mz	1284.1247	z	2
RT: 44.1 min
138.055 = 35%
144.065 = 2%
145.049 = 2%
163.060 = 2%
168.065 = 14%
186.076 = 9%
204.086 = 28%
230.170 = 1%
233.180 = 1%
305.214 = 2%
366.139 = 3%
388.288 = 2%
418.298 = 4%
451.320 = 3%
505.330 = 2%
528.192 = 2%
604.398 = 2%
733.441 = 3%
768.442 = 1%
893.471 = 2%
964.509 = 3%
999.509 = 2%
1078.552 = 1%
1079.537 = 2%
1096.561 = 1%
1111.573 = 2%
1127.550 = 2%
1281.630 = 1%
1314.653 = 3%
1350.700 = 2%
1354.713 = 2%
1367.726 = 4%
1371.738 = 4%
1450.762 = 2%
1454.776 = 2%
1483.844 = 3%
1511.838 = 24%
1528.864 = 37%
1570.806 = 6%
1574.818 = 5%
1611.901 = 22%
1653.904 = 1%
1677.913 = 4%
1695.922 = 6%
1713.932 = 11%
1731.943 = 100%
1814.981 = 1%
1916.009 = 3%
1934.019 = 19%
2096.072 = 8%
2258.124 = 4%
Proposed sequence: [TMTpro]-LSVEC[Carbamidomethyl]ANK[TMTpro] carrying about 1038 Da of N-glycan of unsettled composition
Confidence: fairly high, 90%
Fragment matches:
Y1	1731.943
Y0	1528.864
oxonium HexNAc fragment	138.055
oxonium HexNAc	204.086
oxonium HexNAc-2H2O	168.065
oxonium HexNAc-H2O	186.076
b1	418.298
b4	733.441
oxonium HexHexNAc	366.139
b6	964.509
y1	451.320
tag ion	305.214
b2	505.330
b5	893.471
b3	604.398
oxonium HexNAc fragment	144.065
oxonium Hex2HexNAc	528.192
y7	1111.573
b7	1078.552

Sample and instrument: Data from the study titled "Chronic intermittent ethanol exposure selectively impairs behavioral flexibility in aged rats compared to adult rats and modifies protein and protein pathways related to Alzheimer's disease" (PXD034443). Species of origin: Rattus norvegicus. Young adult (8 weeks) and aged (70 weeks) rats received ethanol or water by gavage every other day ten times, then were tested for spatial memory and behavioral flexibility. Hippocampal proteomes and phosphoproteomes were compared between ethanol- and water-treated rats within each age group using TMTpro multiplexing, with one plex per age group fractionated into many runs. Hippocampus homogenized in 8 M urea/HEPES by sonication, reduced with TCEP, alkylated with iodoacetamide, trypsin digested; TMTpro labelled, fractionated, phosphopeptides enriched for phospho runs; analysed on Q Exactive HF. Recorded for this sample: material: hippocampus; time: aged (70 weeks old at start); tmt mix: ethanol gavage and water gavage rats; fraction: 4. Peptides were generated by digestion with trypsin. Tandem mass spectra were obtained on Q Exactive HF.